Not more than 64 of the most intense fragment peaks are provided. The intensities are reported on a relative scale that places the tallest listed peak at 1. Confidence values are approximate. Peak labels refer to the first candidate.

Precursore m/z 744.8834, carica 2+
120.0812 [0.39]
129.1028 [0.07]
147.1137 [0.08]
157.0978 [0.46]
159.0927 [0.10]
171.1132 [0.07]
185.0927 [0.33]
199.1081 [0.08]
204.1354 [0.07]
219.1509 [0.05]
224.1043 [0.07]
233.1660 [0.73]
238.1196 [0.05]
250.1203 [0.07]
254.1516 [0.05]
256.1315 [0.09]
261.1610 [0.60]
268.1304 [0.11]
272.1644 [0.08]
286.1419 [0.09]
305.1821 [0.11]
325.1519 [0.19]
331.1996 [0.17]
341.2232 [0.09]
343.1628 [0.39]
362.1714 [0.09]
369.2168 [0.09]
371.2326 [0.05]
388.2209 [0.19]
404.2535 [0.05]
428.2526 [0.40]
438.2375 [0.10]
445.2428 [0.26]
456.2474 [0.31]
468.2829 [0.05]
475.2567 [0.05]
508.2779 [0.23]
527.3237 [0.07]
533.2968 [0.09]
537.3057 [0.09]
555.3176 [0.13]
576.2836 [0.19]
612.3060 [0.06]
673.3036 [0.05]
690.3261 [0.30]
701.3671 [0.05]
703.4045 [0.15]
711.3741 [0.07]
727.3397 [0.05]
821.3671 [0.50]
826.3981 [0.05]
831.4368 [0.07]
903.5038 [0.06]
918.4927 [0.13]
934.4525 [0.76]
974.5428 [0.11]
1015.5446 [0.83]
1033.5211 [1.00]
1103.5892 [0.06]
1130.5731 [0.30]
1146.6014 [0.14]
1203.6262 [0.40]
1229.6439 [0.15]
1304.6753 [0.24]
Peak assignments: 147.1137 y1, 331.1996 y3, 388.2209 y4, 445.2428 y5, 576.2836 y6, 690.3261 y7, 821.3671 y8, 934.4525 y9, 1033.5211 y10, 1146.6014 y11, 1203.6262 y12, 1304.6753 y13, 701.3671 y14(2+), 185.0927 b2, 286.1419 b3, 343.1628 b4, 456.2474 b5, 555.3176 b6, 129.1028 y1-18, 673.3036 y7-17, 268.1304 b3-18, 325.1519 b4-18, 438.2375 b5-18, 537.3057 b6-18, 157.0978 a2, 428.2526 a5, 527.3237 a6, 171.1132 int GI, 199.1081 int PT, 238.1196 int PTG-18, 256.1315 int PTG, 369.2168 int PTGI, 371.2326 int TGIV, 468.2829 int PTGIV
Rank 1: SPTGIVLMNMGGPSK - 0.99
Chemical formula: C63H109N17O20S2
Precursor error: +3.1 ppm
Bond coverage: 13 of 14
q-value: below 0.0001
Protein match: Ferrochelatase, mitochondrial (HEM15, P16622)
Position in protein: 37-51
Species: Saccharomyces cerevisiae

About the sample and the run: The biological material was derived from Saccharomyces cerevisiae. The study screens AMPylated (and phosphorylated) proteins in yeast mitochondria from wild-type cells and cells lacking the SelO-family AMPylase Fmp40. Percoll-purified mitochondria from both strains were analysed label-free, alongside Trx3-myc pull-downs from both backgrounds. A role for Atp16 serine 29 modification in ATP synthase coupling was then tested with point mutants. Conditions of this sample: material: mitochondria; method: Orbitrap Exploris 480, DDA positive mode. Proteins were proteolysed with trypsin.